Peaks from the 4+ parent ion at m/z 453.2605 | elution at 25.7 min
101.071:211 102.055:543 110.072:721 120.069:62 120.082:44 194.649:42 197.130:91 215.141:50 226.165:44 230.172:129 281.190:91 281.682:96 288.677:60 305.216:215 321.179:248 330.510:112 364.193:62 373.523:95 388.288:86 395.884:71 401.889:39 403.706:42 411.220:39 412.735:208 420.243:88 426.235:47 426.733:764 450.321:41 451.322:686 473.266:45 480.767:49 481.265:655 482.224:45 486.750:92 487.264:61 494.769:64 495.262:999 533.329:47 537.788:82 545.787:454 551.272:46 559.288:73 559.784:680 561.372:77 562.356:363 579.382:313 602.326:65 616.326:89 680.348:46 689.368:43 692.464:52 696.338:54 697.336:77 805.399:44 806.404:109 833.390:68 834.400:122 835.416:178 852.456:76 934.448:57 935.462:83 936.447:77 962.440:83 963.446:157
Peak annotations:
b5^2 495.262
b4^2 426.733
immonium H 110.072
y1 451.322
b6^2 559.784
immonium E 102.055
y2-17 562.356
y2 579.382
whole tag 305.216
immonium Q 101.071
b5^3 330.510
y2-17^2 281.682
b6^3 373.523
b5-17^2 486.750
b7^2 616.326
b1 420.243
y2-18 561.372
b4 852.456
b2^2 288.677
y3 692.464
b6-17^2 551.272
immonium F 120.082
y1^2 226.165
b7^3 411.220
Peptide call: (tmtpro)-DRFEHELQK(tmtpro)
How sure: 0.99
Competing matches: nothing close
Modified residues: a TMTpro tag on the N-terminus and a TMTpro tag on K9 | Molecular formula: C68[13C]14H130N18[15N]4O23 | Calculated monoisotopic mass: 1809.0030 Da | Precursor mass error: +5.4 ppm | Matched intensity: 61% | Protein: Microtubule cross-linking factor 3 (Mtcl3, Q6NZL0) | Precursor neutral mass: 1809.013 Da

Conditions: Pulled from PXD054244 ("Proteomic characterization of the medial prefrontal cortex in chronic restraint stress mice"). Source species: Mus musculus. Sample details: material: medial prefrontal cortex. Digested with trypsin. Source instrument: Orbitrap Fusion Lumos.